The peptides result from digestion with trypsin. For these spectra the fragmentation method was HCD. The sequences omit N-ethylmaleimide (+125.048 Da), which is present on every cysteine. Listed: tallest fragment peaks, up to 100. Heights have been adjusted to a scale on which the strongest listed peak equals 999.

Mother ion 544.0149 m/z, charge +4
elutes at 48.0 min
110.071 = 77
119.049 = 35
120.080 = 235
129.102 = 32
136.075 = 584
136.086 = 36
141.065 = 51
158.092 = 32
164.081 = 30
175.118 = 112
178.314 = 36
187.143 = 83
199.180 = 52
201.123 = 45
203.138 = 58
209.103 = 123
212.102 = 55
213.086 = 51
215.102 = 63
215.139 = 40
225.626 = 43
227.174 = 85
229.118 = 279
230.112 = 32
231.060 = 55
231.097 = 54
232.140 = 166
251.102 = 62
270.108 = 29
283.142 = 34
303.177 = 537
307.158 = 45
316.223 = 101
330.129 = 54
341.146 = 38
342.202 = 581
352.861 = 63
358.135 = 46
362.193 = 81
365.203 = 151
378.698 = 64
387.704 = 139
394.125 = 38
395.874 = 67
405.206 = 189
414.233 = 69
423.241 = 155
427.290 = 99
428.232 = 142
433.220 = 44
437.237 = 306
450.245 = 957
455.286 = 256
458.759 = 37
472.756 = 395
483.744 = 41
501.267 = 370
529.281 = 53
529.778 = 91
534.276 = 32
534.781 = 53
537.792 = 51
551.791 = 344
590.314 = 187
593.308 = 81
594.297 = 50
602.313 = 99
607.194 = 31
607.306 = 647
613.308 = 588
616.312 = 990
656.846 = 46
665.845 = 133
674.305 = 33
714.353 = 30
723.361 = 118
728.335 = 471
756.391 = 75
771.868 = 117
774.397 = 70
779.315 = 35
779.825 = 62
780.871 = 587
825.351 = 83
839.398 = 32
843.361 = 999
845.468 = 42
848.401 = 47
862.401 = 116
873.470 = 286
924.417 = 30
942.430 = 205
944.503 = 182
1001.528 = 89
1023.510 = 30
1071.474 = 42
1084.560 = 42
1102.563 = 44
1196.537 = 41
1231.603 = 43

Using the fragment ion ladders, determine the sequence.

Neutral mass 2172.030 Da (precursor m/z 544.0149, 4+).

y series, reading in from the C-terminus, initial value water plus a proton (19.018):
y1 175.118: +156.100 = R
y2 232.140: +57.022 = G
y3 303.177: +71.037 = A
y4 450.245: +147.068 = F
y5 613.308: +163.063 = Y
y6 728.335: +115.027 = D
y7 843.361: +115.026 = D
y8 942.430: +99.069 = V
y9 1071.474: +129.044 = E
What is left from the last y ion to MH+: 1101.56 = a gap (residues unknown)

Start at 1.007 (a proton) and follow the b series from the N-terminus:
b2 209.103: +208.096 = a gap, perhaps A + H
b3 365.203: +156.100 = R
b(n) 590.314: +225.111 = a gap, perhaps P + Q
b(n) 774.397: +184.083 = a gap, perhaps P + S
b(n) 873.470: +99.073 = V
b(n) 944.503: +71.033 = A
b(n) 1001.528: +57.025 = G
b(n) 1102.563: +101.035 = T

Reading, N- to C-terminus: [208.096]R[225.111][184.083]VAGTEVDDYFAGR (unresolved stretches are given as masses).

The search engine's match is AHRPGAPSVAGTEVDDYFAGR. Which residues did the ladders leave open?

208.096: AH, 208.096 by calculation
225.111: PGA, 225.111 by calculation
184.083: PS, 184.085 by calculation
Total: 2172.035 Da calculated, 2172.030 Da from the precursor.

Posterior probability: 99%
Interpreted peaks: 110.071 (imm(H)), 120.080 (imm(F)), 136.075 (imm(Y)), 158.092 (y1-17), 175.118 (y1), 201.123 (internal EV-28), 209.103 (b2), 212.102 (internal AGT-18), 213.086 (internal TE-18), 215.102 (internal VD), 225.626 (y4^2), 229.118 (internal EV), 230.112 (internal AGT), 231.060 (internal DD), 231.097 (internal TE), 232.140 (y2), 303.177 (y3), 307.158 (y5^2), 330.129 (internal VDD), 365.203 (b3), 378.698 (b8-18^2), 387.704 (b8^2), 394.125 (internal DDY), 428.232 (b9-18^2), 433.220 (y4-17), 437.237 (b9^2), 450.245 (y4), 472.756 (b10^2), 501.267 (b11^2), 551.791 (b12^2), 590.314 (b6), 607.306 (b13-18^2), 613.308 (y5), 616.312 (b13^2), 656.846 (b14-18^2), 665.845 (b14^2), 714.353 (b15-18^2), 723.361 (b15^2), 728.335 (y6), 756.391 (b8-18), 771.868 (b16-18^2), 774.397 (b8), 780.871 (b16^2), 825.351 (y7-18), 843.361 (y7), 845.468 (a9), 862.401 (b17^2), 873.470 (b9), 924.417 (y8-18), 942.430 (y8), 944.503 (b10), 1001.528 (b11), 1071.474 (y9), 1084.560 (b12-18), 1102.563 (b12)